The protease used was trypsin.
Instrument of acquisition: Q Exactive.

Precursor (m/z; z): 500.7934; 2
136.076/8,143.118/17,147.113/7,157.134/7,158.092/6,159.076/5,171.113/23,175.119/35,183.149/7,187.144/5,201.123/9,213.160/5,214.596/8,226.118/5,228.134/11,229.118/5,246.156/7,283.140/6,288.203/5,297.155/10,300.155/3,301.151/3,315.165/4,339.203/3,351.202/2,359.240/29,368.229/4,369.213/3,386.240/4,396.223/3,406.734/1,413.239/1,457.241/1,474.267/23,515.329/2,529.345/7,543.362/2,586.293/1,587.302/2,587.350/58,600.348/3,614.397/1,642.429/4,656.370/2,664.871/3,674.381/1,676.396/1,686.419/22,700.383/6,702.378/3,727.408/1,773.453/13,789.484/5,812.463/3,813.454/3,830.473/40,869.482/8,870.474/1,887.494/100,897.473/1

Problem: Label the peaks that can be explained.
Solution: y1 = 175.119, y2 = 246.156, y3 = 359.240, y4 = 474.267, y5 = 587.350, y6 = 686.419, y7 = 773.453, y8 = 830.473, y9 = 887.494, b2 = 171.113, b3 = 228.134, b4 = 315.165, y1-17 = 158.092, y4-17 = 457.241, y8-18 = 812.463, y8-18^2 = 406.734, y9-18 = 869.482, y9-17 = 870.474, b4-18 = 297.155, b5-18 = 396.223, a2 = 143.118, LD-28 internal = 201.123, VL internal = 213.160, LD internal = 229.118, DLA internal = 300.155, GGSV internal = 301.151, LDLA internal = 413.239

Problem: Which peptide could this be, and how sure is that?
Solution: {"LGGSVLDLAR": "firm, 99%"}

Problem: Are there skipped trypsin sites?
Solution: None were missed.

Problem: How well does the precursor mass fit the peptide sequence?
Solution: The error is +1.0 ppm relative to the theoretical m/z of 500.7929.

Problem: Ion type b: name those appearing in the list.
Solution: b2, b3 and b4.

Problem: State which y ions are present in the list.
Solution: y1, y2, y3, y4, y5, y6, y7, y8 and y9.